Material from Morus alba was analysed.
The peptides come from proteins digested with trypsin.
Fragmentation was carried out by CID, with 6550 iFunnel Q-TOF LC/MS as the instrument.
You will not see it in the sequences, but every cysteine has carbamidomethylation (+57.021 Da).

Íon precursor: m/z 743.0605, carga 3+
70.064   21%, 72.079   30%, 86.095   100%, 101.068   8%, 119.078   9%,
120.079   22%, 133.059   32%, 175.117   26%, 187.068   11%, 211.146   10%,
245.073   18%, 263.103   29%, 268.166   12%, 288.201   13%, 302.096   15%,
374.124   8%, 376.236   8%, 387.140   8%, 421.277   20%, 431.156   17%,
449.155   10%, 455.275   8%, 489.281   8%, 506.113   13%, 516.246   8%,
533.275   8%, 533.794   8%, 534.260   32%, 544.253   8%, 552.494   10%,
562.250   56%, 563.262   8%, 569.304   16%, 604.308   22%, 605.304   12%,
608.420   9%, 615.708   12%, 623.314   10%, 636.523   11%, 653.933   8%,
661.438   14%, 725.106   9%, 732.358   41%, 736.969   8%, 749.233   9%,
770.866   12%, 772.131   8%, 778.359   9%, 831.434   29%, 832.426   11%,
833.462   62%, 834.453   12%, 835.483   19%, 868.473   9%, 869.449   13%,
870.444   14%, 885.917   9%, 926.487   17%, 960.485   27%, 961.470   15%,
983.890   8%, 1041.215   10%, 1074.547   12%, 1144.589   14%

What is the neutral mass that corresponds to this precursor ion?
By the relation M = (m/z − 1.00728) × 3, M is 2226.160 Da.

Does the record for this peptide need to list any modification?
No, there is none to report.

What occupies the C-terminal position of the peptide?
It is arginine (R).

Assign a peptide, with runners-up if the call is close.
- FDEGLPPILTALEVQDNSIR	confident

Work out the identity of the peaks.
{"immonium P": 70.064, "immonium V": 72.079, "immonium L/I": 86.095, "immonium F": 120.079, "y1": 175.117, "internal LP": 211.146, "b2": 263.103, "internal GLP": 268.166, "y2": 288.201, "internal DEG": 302.096, "b4-H2O": 431.156, "y4": 489.281, "b5": 562.250, "y5": 604.308, "y11++": 623.314, "y6": 732.358, "y7": 831.434, "y15++": 833.462, "b8": 869.449, "y8": 960.485, "y10": 1144.589}

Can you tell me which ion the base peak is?
The ion immonium L/I gives the peak at m/z 86.095; it corresponds to the immonium ion of leucine or isoleucine.

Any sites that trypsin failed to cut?
It has none.

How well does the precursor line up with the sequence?
The m/z calculates to 743.0583, so the error is +2.9 ppm.

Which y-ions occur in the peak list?
y1, y2, y4, y5, y6, y7, y8, y10, y11 and y15.